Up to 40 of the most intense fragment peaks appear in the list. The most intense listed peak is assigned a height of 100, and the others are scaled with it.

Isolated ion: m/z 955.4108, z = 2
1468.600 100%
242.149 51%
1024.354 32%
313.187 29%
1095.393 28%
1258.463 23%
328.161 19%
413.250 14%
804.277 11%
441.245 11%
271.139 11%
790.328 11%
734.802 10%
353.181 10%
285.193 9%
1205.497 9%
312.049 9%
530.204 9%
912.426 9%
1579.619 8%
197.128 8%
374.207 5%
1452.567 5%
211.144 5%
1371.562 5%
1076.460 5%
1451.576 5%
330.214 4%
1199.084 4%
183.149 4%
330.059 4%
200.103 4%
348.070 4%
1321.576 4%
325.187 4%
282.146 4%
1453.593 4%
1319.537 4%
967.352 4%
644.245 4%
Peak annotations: 530.20 is y4 | 644.25 is y5 +N | 804.28 is y6 +C(+57.02) | 1024.35 is y8 +GY | 1095.39 is y9 +A | 1258.46 is y10 +Y | 1468.60 is y12 +PL | 734.80 is y12(2+) | 242.15 is b3 +GIA | 313.19 is b4 +A | 441.25 is b5 +Q | 1451.58 is y12-NH3 | 1579.62 is y13-NH3 | 285.19 is a4 | 413.25 is a5 | 183.15 is internal PL-CO | 200.10 is internal AQ | 211.14 is internal PL | 271.14 is internal AAQ | 374.21 is internal PLY
Candidates, best first:
#1 GIAAQPLYAGYC(+57.02)NHENM via the M+1 peak 90%
PTMs: carbamidomethylation on C12 | Intensity explained: 74% | Organism: Homo sapiens

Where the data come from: The analysed material came from Homo sapiens. The sample: material: cell lysate tryptic digest; method: 1D RP UHPLC-MS/MS, 360 min gradient. Fragmentation type: HCD.